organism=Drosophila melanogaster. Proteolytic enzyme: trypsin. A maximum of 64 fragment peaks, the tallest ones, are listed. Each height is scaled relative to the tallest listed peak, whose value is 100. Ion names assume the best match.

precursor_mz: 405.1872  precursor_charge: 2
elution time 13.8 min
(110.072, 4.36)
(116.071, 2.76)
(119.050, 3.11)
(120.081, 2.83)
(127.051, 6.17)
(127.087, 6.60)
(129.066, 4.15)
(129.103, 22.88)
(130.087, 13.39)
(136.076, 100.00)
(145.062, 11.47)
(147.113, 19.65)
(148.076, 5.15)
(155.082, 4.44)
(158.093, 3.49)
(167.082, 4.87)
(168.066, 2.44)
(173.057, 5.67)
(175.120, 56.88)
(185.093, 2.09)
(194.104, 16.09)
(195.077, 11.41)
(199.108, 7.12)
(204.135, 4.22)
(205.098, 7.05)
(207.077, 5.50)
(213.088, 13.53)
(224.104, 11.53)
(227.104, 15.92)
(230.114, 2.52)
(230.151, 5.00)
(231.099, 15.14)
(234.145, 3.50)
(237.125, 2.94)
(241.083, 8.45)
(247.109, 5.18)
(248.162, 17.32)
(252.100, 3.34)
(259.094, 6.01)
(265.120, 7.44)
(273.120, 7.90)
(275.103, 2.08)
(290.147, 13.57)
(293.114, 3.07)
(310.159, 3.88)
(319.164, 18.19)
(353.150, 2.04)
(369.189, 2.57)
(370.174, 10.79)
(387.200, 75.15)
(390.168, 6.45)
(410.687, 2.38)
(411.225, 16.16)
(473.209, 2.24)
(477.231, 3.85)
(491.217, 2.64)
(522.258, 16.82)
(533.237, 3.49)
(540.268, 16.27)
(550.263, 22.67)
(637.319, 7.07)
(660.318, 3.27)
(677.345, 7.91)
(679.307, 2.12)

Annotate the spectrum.
129.103 y1-H2O, 130.087 y1-NH3, 136.076 imm Y, 145.062 a2, 147.113 y1, 173.057 b2, 230.151 y2-H2O, 248.162 y2, 252.100 b3-H2O, 310.159 y5-H2O(2+), 319.164 y5(2+), 390.168 PEY internal, 411.225 y3, 491.217 PEYT internal, 522.258 y4-H2O, 540.268 y4, 637.319 y5

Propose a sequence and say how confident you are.
#1 DGPEYTK 0.99

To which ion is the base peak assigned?
The peak at m/z 136.076 is the ion imm Y, which here means the immonium ion of tyrosine.

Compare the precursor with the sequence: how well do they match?
Error in ppm: -0.6 (calculated m/z 405.1874).

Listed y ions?
y1, y2, y3, y4 and y5.